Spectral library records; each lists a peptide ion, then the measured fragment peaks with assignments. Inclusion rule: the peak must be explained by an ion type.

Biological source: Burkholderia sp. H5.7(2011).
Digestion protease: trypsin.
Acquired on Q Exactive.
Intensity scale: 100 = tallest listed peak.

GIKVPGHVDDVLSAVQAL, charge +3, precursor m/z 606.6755
132.102 86 y1
143.118 63 a2
171.111 21 b2
197.128 28 internal VP
200.103 21 internal QA
203.139 53 y2
215.102 19 internal VD
228.135 18 internal VQ
299.170 16 internal AVQ
398.274 25 b4
430.275 51 y4
509.767 27 b10^2
559.301 72 b11^2
615.838 24 b12^2
650.352 91 b13-H2O^2
659.361 70 b13^2
685.873 100 b14-H2O^2
694.882 92 b14^2
744.417 20 b15^2
744.914 24 b15^2 M+1
Match confidence: 99%

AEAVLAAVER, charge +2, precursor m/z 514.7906
72.081 29 Imm-V
84.045 8 Imm-E-H2O
86.097 53 Imm-L/I
102.055 18 Imm-E
143.081 2 internal AA
143.118 24 internal AV-CO
157.133 5 internal LA-CO
171.113 14 internal AV
173.092 57 a2
175.119 30 y1
185.127 8 internal LA
185.165 5 internal VL-CO
201.087 99 b2
213.159 2 internal VL
242.149 6 internal AAV
254.112 2 b3-H2O
256.166 4 internal LAA
272.124 78 b3
284.197 6 internal AVL
287.135 5 y2-NH3
300.156 5 internal EAV
304.161 6 y2
329.699 2 y6^2
343.197 13 a4
355.233 5 internal AVLA
371.192 13 b4
386.201 3 y3-NH3
403.228 8 y3
474.266 33 y4
484.273 4 b5
545.303 71 y5
555.312 2 b6
658.387 100 y6
757.456 35 y7
828.493 53 y8
Match confidence: 99%

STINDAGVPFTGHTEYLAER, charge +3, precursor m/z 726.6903
161.092 9 a2
171.076 7 b2-H2O
175.119 12 y1
187.071 3 internal DA
189.087 16 b2
217.134 8 internal PF-CO
228.134 10 internal IN
230.077 8 internal ND
244.093 9 internal DAG
245.127 4 internal PF
284.161 17 b3-H2O
301.115 8 internal NDA
343.161 12 internal IND
346.176 3 internal PFT
358.134 15 internal NDAG
375.200 4 y3
513.227 2 b5-H2O
579.782 3 y10-H2O^2
588.782 11 y10^2
651.338 4 y5
662.323 5 y11^2
701.841 17 y12-H2O^2
710.847 100 y12^2
760.378 3 y13^2
780.385 8 y6
788.887 9 y14^2
824.413 4 y15^2
881.441 14 y7
930.450 3 y17-NH3^2
1018.487 9 y8
1075.507 11 y9
1176.554 10 y10
1420.689 51 y12
Match confidence: 99%

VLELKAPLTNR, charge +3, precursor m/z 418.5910
102.055 5 Imm-E
175.119 17 y1
185.164 61 a2
197.129 6 internal LT-H2O
213.159 14 b2
215.139 21 internal LT
242.186 7 internal LK
243.133 16 internal LE
300.675 4 y5^2
390.208 18 y3
400.241 7 y7^2
442.265 10 internal ELKA
456.784 6 y8^2
503.292 6 y4
512.304 10 y9-H2O^2
521.306 7 y9^2
577.846 7 y10^2
583.316 4 y5-NH3
600.345 100 y5
671.383 67 y6
799.476 17 y7
912.556 6 y8
Match confidence: 99%

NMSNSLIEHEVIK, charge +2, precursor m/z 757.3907
110.072 9 Imm-H
129.103 33 y1-H2O
130.087 26 y1-NH3
147.113 47 y1
218.096 100 a2
229.065 17 b2-NH3
246.091 84 b2
260.197 27 y2
271.105 8 internal SNS-H2O
289.115 12 internal SNS
315.111 14 b3-H2O
333.122 24 b3
359.266 14 y3
366.178 10 internal HEV
396.152 10 internal EHE
488.307 16 y4
495.220 12 internal EHEV
509.238 8 internal IEHE
534.203 10 b5
625.369 31 y5
754.410 38 y6
867.494 28 y7
980.586 15 y8
1067.611 16 y9
1181.654 10 y10
1268.688 21 y11
Match confidence: 99%

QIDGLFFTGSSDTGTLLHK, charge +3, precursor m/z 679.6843
147.113 26 y1
159.077 16 internal TG
214.155 66 a2
221.128 16 internal FT-CO
225.124 32 b2-NH3
242.151 13 b2
249.123 15 internal FT
266.161 25 y2-H2O
267.149 33 y2-NH3
284.172 61 y2
286.140 42 internal IDG
295.145 19 internal FF
340.150 29 b3-NH3
396.188 20 b4-H2O
397.170 69 b4-NH3
397.256 21 y3
433.208 12 internal DGLF
509.273 40 b5-H2O
510.259 29 b5-NH3
510.342 11 y4
527.283 12 b5
558.288 22 y11^2
599.804 17 y12-H2O^2
608.812 28 y12^2
611.384 20 y5
656.341 67 b6-H2O
668.410 48 y6
673.337 18 y13-H2O^2
674.352 26 b6
682.345 11 y13^2
755.882 14 y14^2
769.459 53 y7
803.413 32 b7-H2O
884.488 43 y8
971.516 51 y9
1058.545 32 y10
1097.563 21 y11-H2O
1115.574 100 y11
1198.603 14 y12-H2O
1216.620 63 y12
1363.697 19 y13
Match confidence: 99%